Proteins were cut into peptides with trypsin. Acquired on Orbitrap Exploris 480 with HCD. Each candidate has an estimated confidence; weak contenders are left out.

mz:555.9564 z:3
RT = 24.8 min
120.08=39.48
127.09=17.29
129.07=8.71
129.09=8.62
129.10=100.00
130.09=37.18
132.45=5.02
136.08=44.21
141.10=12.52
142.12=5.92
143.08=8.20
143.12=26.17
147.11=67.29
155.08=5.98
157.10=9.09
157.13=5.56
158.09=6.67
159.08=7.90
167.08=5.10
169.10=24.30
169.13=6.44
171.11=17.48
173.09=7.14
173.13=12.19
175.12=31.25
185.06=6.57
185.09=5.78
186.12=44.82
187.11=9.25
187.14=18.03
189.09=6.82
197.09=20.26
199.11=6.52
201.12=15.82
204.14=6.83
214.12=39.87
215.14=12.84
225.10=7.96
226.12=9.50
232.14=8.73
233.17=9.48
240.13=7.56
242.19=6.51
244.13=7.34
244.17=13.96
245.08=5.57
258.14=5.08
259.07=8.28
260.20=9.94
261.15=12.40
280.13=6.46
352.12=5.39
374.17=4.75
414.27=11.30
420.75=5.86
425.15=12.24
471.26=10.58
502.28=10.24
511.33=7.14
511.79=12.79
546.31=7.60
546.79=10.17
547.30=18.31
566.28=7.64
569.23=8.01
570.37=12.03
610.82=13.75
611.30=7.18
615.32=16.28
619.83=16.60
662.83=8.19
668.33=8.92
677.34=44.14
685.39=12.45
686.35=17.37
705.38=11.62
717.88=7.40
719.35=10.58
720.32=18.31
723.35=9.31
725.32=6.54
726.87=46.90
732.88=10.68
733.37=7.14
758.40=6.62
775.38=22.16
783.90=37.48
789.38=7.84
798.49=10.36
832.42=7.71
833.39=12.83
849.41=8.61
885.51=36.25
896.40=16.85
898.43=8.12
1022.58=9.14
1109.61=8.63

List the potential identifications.
1) VNVDESHSLDRPGLK | almost certain

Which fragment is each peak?
y1 at 147.11; y2 at 260.20; y4 at 414.27; y5 at 570.37; y6 at 685.39; y7 at 798.49; y8 at 885.51; y9 at 1022.58; y9^2 at 511.79; y10 at 1109.61; y11^2 at 619.83; y12^2 at 677.34; y13^2 at 726.87; y14^2 at 783.90; b2 at 214.12; y1-H2O at 129.10; y1-NH3 at 130.09; y2-H2O at 242.19; y10-H2O^2 at 546.31; y10-NH3^2 at 546.79; y11-H2O^2 at 610.82; y11-NH3^2 at 611.30; y12-H2O^2 at 668.33; y13-H2O^2 at 717.88; y14-NH3^2 at 775.38; b2-NH3 at 197.09; a2 at 186.12

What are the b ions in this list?
b2.

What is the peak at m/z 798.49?
At m/z 798.49: y7, corresponding to the last 7 residues (LDRPGLK), charge 1+.